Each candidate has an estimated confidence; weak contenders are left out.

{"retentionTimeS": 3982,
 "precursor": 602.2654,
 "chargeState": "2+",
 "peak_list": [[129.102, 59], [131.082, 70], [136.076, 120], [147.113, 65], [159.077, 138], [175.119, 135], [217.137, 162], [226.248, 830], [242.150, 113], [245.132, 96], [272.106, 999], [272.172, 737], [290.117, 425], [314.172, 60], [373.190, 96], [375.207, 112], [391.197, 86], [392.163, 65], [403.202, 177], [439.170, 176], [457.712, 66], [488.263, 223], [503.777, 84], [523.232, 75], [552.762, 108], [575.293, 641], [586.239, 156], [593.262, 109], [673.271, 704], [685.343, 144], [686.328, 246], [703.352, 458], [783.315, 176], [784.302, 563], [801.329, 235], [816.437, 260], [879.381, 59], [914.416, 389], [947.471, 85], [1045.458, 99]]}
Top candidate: GTMLQSFS[+79.9663]PR (0.99)
Mods: phosphorylation on S8 | Precursor mass error: +0.6 ppm | Matched intensity: 81% | Cleavages seen: 8 of 9 | Measured neutral mass: 1202.516 Da
Peak annotations: 131.082 a2, 159.077 b2, 175.119 y1, 217.137 internal ML-CO, 242.150 internal LQ, 245.132 internal ML, 272.106 b3-H2O, 272.172 y2, 290.117 b3, 373.190 internal MLQ, 375.207 a4, 392.163 y6-H2O++, 403.202 b4, 439.170 y3, 457.712 y7++, 488.263 y4-H3PO4, 523.232 y8++, 575.293 y5-H3PO4, 586.239 y4, 593.262 precursor-H2O++, 673.271 y5, 703.352 y6-H3PO4, 783.315 y6-H2O, 784.302 y6-NH3, 801.329 y6, 816.437 y7-H3PO4, 914.416 y7, 947.471 y8-H3PO4, 1045.458 y8

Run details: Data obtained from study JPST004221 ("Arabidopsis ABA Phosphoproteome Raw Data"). The sample was prepared from Arabidopsis thaliana. Sample conditions: strain: Col-0; genotype: wild type; material: root; treatment: abscisic acid (ABA); dose: 50 µM; time: 0 min; extract: phosphopeptide enrichment (HAMMOC). Cleaved with trypsin. Note that the data were acquired on Q Exactive with HCD fragmentation.